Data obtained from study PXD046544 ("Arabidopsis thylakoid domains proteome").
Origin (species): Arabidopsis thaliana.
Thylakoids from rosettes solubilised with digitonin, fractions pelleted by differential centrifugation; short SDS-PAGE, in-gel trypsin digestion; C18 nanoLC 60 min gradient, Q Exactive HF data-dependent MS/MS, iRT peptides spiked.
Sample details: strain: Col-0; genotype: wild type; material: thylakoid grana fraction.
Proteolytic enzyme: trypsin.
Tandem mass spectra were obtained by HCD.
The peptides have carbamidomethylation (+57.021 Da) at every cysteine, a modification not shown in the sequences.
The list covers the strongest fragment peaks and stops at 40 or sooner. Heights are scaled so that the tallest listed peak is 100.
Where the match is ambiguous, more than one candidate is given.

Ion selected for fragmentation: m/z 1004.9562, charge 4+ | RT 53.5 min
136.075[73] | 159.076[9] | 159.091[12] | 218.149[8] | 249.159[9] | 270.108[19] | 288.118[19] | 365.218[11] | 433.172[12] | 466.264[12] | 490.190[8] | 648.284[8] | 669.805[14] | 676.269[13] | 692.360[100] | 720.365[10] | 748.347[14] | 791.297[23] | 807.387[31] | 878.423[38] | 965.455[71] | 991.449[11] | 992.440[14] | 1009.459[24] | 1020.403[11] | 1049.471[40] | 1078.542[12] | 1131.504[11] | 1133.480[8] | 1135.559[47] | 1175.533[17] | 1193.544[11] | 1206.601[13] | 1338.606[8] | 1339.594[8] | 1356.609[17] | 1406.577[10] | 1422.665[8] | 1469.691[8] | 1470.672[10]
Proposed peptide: YLGPFSENTPSYLTGEYPGDYGWDTAGLSADPETFAK
Estimated confidence: 0.90
Error: +0.1 ppm
Bonds covered: 16 of 36
Order not shown by the fragments: Y1-T9, P10-S11, T14-Y17, P18-W23, D24-T25, P32-E33, A36-K37
Labelled peaks:
136.075[73] <imm. Y> | 159.076[9] <int TG> | 159.091[12] <imm. W> | 218.149[8] <y2> | 249.159[9] <a2> | 270.108[19] <int PGD> | 288.118[19] <int TGE> | 365.218[11] <y3> | 433.172[12] <int YPGD> | 466.264[12] <y4> | 490.190[8] <int PGDYG> | 648.284[8] <?> | 669.805[14] <?> | 676.269[13] <int PGDYGW> | 692.360[100] <y6> | 720.365[10] <?> | 748.347[14] <?> | 791.297[23] <?> | 807.387[31] <y7> | 878.423[38] <y8> | 965.455[71] <y9> | 991.449[11] <b9-H2O> | 992.440[14] <b9-NH3> | 1009.459[24] <b9> | 1020.403[11] <?> | 1049.471[40] <y20++> | 1078.542[12] <y10> | 1131.504[11] <?> | 1133.480[8] <?> | 1135.559[47] <y11> | 1175.533[17] <b11-H2O> | 1193.544[11] <b11> | 1206.601[13] <y12> | 1338.606[8] <b12-H2O> | 1339.594[8] <prec+++> | 1356.609[17] <b12> | 1406.577[10] <?> | 1422.665[8] <y14> | 1469.691[8] <b13> | 1470.672[10] <?>